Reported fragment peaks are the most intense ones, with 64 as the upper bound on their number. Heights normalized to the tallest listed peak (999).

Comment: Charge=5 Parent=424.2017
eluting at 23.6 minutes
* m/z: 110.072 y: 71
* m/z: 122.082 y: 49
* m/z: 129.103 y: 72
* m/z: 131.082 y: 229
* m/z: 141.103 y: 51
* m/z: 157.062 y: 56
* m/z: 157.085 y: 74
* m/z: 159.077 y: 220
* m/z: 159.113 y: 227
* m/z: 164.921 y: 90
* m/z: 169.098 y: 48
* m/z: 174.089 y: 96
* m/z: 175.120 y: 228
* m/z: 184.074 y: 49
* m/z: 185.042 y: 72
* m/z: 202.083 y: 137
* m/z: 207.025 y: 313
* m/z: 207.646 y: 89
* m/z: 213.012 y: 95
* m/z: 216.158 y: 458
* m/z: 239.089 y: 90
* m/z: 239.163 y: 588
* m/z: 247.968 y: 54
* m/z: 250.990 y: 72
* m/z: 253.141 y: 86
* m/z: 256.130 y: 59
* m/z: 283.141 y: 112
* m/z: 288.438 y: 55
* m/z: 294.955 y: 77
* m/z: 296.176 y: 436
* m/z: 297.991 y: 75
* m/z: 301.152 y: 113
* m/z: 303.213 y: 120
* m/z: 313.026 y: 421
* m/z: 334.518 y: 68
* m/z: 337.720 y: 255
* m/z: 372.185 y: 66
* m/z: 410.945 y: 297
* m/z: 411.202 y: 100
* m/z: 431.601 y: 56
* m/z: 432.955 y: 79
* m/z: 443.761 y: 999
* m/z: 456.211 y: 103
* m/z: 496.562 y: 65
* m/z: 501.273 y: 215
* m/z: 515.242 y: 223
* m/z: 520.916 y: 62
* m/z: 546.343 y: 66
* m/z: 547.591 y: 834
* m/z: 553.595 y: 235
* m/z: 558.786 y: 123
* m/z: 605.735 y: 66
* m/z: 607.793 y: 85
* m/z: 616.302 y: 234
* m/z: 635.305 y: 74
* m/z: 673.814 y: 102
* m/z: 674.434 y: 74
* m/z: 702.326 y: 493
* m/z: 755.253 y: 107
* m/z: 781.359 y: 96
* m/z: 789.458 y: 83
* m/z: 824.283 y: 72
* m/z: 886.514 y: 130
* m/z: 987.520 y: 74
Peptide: NSVASPGTGDDDDPDKDKKR [99%]
Formula: C84H137N27O37
Calculated monoisotopic mass: 2115.9669 Da
Precursor mass error: +2.5 ppm
Explained intensity: 55%
Backbone bonds with an ion: 17 of 19
Source protein: Homeobox protein Meis2 (MEIS2, O14770)
Location: 257-276
Organism: Homo sapiens
Observed mass: 2115.972 Da
Order not shown by the fragments: N1-S2, G7-T8
What each peak is: internal AS-CO (131.082); internal AS (159.077); a2 (174.089); y1 (175.120); b2-H2O (184.074); b2 (202.083); y3-NH3^2+ (207.646); y3^2+ (216.158); internal ASP (256.130); b3-H2O (283.141); y7^3+ (296.176); b3 (301.152); y2 (303.213); y8^3+ (334.518); y5^2+ (337.720); b4 (372.185); y10^3+ (411.202); y7^2+ (443.761); internal DPDK (456.211); y8^2+ (501.273); y4 (546.343); y15^3+ (553.595); y9^2+ (558.786); y10-NH3^2+ (607.793); y10^2+ (616.302); y11^2+ (673.814); y5 (674.434); y12^2+ (702.326); y14^2+ (781.359); y6 (789.458); y7 (886.514)

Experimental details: Organism(s): Homo sapiens. Ion dissociation was performed by HCD.